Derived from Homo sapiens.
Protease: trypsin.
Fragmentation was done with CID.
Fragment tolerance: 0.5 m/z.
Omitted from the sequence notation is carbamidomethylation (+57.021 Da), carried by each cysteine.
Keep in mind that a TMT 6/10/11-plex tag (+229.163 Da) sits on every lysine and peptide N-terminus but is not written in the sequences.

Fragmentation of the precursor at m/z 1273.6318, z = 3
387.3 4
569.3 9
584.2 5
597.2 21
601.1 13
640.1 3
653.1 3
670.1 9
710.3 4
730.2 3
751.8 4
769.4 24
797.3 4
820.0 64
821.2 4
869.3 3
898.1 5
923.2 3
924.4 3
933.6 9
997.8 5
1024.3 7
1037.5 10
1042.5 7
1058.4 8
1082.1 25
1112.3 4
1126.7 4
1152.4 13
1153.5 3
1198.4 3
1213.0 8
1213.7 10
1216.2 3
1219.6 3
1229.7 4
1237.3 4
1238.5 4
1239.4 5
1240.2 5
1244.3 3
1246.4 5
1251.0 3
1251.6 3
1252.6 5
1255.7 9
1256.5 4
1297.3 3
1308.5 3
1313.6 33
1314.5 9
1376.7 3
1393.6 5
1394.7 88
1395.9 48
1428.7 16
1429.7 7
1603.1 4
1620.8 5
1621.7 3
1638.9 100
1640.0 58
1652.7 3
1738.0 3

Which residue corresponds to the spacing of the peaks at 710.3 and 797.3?
Gap 87.0: serine (S), residue mass 87.0.

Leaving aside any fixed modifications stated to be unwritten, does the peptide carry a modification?
Modifications to report: none.

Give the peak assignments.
[(387.3, "y3"), (597.2, "y5"), (710.3, "y6"), (797.3, "y7"), (1058.4, "y10"), (1313.6, "y13"), (1428.7, "y14"), (1638.9, "y16"), (820.0, "y16^2"), (1738.0, "y17"), (869.3, "y17^2"), (1213.0, "y23^2"), (569.3, "b3"), (924.4, "b6"), (1037.5, "b7"), (1152.4, "b8"), (1394.7, "b10"), (1620.8, "b12"), (933.6, "b14^2"), (1376.7, "b10-H2O"), (1082.1, "b17-H2O^2"), (1153.5, "b8 iso1"), (1314.5, "y13 iso1"), (1395.9, "b10 iso1"), (1429.7, "y14 iso1"), (1640.0, "y16 iso1")]

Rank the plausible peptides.
LPEPEELDLEPENMESVPLDPSASSSSLPLPDR
Certainty: firm

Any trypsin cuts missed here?
None were missed.

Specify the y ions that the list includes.
y3, y5, y6, y7, y10, y13, y14, y16, y17 and y23.